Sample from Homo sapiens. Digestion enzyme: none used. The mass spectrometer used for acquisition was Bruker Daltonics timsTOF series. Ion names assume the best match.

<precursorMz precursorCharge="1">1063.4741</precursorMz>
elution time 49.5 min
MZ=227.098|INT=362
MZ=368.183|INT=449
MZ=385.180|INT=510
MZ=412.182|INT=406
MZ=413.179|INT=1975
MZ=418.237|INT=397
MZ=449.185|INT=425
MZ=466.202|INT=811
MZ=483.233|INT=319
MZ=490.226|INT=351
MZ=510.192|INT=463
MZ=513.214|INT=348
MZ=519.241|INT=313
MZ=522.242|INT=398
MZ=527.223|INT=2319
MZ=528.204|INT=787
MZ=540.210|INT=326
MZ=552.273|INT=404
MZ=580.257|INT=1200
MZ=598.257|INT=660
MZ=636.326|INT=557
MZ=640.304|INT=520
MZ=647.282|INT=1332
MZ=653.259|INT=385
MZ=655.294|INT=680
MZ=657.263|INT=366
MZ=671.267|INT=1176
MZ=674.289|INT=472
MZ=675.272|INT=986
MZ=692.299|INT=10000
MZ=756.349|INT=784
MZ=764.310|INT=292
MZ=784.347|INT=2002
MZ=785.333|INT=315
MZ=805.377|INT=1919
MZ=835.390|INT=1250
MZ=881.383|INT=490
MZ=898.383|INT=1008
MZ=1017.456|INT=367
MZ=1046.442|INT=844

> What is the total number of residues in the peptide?
8 amino acid residues.

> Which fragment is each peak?
  466.202 y3 +WNF
  692.299 y5 +PE
  805.377 y6 +L
  598.257 b5
  784.347 b6 +W
  898.383 b7 +N
  674.289 y5-H2O
  675.272 y5-NH3
  580.257 b5-H2O
  756.349 a6
  1046.442 precursor-NH3
  227.098 PE internal
  413.179 PEW internal
  527.223 PEWN internal

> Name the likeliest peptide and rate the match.
EELPEWNF (near certain, 99%)

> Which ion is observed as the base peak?
You are looking at y5 at m/z 692.299, which corresponds to the last 5 residues (PEWNF), charge 1+.